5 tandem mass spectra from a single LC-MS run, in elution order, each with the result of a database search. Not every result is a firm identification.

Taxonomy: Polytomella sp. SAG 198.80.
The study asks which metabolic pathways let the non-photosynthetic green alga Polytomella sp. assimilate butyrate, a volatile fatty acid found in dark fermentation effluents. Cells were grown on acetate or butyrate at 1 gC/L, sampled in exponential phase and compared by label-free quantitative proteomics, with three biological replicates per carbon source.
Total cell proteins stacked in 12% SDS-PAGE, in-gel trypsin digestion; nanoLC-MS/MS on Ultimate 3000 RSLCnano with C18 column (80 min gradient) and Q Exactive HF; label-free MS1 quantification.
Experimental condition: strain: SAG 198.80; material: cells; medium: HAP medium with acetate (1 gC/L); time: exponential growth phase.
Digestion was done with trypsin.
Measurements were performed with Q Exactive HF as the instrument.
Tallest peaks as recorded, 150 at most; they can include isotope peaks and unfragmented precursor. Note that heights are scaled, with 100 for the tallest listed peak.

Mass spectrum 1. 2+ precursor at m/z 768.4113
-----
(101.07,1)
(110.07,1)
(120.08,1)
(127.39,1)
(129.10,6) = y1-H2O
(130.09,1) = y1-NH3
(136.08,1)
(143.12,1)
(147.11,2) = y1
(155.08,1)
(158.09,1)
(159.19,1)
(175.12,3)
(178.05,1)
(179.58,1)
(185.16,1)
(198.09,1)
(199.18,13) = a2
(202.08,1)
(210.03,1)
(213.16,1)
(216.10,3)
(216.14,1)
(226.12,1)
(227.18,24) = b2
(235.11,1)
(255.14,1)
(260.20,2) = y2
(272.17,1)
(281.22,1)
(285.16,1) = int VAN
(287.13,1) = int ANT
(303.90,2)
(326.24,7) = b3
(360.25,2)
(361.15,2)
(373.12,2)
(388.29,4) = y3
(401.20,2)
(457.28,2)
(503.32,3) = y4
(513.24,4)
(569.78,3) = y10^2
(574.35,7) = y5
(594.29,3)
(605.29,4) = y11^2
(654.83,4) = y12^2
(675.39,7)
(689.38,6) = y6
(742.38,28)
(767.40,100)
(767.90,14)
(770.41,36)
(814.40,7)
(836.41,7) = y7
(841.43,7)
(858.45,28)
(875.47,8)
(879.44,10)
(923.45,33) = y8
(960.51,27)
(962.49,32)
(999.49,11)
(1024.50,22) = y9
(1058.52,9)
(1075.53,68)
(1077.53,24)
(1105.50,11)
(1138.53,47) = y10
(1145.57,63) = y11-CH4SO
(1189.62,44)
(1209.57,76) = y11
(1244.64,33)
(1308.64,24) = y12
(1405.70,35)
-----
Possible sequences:
- ILVANTSM[Oxidation]DADKIK selected as M+1: 0.99
Molecular formula: C65H115N17O23S | Calculated monoisotopic mass: 1533.8072 Da | Backbone bonds with an ion: 12 of 13 | Protein match: CCT-beta (PPAR00522_LOCUS9450, A0A7S0UYV1) | Observed mass: 1534.808 Da (M+1 peak)

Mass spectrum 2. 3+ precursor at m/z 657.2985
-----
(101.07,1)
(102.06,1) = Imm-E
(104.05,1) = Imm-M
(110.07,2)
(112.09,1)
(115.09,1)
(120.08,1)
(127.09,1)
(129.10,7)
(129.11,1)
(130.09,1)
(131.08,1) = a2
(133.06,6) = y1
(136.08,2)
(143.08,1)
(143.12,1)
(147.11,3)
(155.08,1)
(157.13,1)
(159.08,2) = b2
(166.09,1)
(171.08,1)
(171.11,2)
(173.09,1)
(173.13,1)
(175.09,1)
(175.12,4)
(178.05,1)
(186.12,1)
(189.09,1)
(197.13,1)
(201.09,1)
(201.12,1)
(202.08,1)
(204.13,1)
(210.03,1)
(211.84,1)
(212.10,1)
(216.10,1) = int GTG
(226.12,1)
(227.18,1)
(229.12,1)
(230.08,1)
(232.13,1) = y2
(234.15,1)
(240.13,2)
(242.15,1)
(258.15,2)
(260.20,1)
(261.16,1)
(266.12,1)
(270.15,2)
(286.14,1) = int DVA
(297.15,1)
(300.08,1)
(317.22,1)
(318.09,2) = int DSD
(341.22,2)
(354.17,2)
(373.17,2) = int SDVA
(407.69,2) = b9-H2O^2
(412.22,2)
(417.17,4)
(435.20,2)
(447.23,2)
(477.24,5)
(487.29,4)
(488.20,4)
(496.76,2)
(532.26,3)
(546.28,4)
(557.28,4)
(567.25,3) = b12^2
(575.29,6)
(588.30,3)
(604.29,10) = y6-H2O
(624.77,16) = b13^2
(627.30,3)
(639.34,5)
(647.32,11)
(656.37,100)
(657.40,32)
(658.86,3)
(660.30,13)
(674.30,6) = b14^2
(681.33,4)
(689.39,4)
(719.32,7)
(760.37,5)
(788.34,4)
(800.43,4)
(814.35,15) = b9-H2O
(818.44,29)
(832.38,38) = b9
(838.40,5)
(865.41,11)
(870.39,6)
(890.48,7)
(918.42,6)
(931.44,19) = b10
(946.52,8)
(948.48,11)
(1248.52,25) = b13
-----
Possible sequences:
- SAEKGTGSNVDSDVAMSTVN selected as M+1: 0.75
Observed mass: 1968.874 Da (M+1 peak)

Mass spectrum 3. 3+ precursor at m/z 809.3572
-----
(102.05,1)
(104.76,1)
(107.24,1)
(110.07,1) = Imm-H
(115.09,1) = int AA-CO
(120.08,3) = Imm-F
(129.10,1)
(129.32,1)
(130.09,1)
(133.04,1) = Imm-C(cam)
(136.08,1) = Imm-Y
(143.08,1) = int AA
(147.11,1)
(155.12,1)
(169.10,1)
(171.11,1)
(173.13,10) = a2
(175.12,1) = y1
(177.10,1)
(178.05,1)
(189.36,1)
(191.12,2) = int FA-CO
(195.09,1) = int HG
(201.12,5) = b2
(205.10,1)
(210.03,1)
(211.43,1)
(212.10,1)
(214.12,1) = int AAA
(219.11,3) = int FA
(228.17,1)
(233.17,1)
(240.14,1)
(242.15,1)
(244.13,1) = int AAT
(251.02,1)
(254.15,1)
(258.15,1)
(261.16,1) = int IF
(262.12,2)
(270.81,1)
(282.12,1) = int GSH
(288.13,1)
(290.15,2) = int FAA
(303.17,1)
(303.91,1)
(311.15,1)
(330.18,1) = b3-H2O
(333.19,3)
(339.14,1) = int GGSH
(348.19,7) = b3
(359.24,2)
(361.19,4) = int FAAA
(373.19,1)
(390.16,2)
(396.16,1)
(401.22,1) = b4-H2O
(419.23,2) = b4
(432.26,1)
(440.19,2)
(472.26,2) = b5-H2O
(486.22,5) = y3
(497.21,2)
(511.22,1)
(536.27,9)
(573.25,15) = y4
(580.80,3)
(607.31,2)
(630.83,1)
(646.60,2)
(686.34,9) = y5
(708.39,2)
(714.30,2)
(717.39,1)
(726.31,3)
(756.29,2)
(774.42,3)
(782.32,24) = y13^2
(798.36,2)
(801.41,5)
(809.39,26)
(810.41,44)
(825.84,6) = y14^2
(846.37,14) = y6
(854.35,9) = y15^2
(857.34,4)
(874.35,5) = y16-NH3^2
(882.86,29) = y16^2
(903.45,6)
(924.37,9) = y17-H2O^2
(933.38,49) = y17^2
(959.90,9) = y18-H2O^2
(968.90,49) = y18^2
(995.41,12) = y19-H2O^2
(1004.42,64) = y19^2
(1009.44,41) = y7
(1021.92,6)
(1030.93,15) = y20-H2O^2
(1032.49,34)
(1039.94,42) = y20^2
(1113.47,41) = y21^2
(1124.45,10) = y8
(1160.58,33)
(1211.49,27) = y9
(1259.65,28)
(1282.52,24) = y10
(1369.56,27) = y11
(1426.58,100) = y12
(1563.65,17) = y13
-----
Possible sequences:
- SIFAAATGGSHGSASDYC[Carbamidomethyl]LSHC[Propionamide]R: 0.75
Observed mass: 2425.050 Da

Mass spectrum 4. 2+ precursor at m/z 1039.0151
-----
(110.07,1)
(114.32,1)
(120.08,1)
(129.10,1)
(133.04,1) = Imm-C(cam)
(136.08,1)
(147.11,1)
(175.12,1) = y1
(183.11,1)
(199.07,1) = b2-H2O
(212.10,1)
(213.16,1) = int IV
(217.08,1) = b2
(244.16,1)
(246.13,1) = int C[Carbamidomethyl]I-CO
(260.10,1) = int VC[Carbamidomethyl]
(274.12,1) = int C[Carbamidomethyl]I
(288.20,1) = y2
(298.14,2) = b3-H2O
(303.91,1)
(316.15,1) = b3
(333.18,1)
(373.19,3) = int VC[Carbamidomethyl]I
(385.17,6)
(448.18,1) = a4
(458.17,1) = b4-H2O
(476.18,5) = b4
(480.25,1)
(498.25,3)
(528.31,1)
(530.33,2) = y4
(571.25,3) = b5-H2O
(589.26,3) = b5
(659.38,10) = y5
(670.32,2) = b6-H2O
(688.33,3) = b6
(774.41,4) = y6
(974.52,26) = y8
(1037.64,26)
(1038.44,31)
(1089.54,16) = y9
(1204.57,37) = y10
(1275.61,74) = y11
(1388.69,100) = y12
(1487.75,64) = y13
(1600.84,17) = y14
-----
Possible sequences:
- DTVC[Carbamidomethyl]IVLADDTVDENKIR selected as M+1: 0.99
Molecular formula: C86H146N24O33S | Calculated monoisotopic mass: 2075.0205 Da | Backbone bonds with an ion: 14 of 17 | Protein match: Cell division cycle protein 48 (PPAR00522_LOCUS7391, A0A6U0V8L6) | Observed mass: 2076.016 Da (M+1 peak)

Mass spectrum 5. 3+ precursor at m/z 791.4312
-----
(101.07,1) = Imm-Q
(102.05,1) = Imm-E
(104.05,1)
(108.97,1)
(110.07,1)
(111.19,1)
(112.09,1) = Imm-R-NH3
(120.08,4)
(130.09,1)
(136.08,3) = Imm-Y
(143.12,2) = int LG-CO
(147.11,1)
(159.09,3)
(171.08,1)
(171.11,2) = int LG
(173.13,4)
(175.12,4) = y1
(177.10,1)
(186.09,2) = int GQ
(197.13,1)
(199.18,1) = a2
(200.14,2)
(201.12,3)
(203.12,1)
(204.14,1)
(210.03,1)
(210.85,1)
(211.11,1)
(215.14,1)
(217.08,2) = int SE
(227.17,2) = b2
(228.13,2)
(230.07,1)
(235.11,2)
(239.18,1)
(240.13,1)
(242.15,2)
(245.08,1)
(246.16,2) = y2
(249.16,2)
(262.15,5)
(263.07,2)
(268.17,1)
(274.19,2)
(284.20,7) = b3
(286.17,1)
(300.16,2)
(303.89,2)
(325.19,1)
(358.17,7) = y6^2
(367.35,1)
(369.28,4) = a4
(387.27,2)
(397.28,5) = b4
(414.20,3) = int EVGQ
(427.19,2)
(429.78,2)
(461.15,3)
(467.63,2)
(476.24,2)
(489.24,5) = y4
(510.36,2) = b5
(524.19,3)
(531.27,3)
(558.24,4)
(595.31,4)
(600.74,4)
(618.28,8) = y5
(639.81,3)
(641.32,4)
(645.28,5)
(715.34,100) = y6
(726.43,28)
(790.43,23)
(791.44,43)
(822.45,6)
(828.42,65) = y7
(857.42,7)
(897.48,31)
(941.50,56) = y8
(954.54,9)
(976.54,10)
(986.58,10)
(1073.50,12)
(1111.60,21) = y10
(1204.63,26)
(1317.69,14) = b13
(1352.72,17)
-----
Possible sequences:
- ILGLIYSSEVGQGLILPENEAR selected as M+1: 0.98
Molecular formula: C106H175N27O34 | Calculated monoisotopic mass: 2370.2795 Da | Backbone bonds with an ion: 13 of 21 | Protein match: DNA-directed RNA polymerase subunit (PPAR00522_LOCUS10143, A0A6U0VHR6) | Observed mass: 2371.272 Da (M+1 peak)